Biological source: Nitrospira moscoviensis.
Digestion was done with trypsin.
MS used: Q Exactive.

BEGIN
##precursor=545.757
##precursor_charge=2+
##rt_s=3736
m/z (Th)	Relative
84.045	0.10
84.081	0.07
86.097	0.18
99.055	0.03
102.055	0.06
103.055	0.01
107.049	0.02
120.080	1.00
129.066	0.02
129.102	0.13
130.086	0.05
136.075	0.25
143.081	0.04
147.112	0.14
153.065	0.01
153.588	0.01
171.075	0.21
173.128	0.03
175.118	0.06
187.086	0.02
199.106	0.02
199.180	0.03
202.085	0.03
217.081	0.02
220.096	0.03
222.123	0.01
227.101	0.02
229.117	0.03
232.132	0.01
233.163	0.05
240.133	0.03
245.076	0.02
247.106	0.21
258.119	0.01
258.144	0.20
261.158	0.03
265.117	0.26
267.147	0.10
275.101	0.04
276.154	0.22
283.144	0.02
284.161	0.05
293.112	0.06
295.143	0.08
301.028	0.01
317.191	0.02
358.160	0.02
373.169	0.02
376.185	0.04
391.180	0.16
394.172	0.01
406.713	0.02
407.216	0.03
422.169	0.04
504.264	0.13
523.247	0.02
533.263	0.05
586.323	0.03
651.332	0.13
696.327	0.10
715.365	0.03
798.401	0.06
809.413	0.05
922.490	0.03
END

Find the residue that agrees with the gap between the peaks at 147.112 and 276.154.
Between the peaks lies a gap of 129.042, matching glutamate (E), for which the residue mass is 129.043.

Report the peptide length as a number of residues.
8 residues in total.

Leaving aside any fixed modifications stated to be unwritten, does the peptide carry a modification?
Nope.

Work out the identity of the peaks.
120.080 -> F immonium, 265.117 -> a2, 136.075 -> Y immonium, 276.154 -> y2, 258.144 -> y2-H2O, 86.097 -> L/I immonium, 391.180 -> y3, 147.112 -> y1, 504.264 -> y4, 129.102 -> y1-H2O, 651.332 -> y5, 267.147 -> int. FF-CO, 84.045 -> E-H2O immonium, 295.143 -> int. FF, 84.081 -> K-NH3 immonium, 798.401 -> y6, 102.055 -> a1, 293.112 -> b2, 233.163 -> int. FI-CO, 130.086 -> y1-NH3, 376.185 -> int. FID, 275.101 -> b2-H2O, 422.169 -> b3-H2O, 261.158 -> int. FI, 229.117 -> int. ID, 245.076 -> int. DE, 373.169 -> y3-H2O, 217.081 -> int. DE-CO, 358.160 -> int. IDE

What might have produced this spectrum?
1) EYFFIDEK (confident, 99%)

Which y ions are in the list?
y1, y2, y3, y4, y5 and y6.

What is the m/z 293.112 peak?
The peak at m/z 293.112 is assigned to b2, which represents the first 2 residues (EY), charge 1+.

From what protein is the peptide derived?
Guanylate kinase (gmk, A0A0K2GC13), residues 72 to 79.

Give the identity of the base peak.
The ion F immonium accounts for m/z 120.080: the immonium ion of phenylalanine.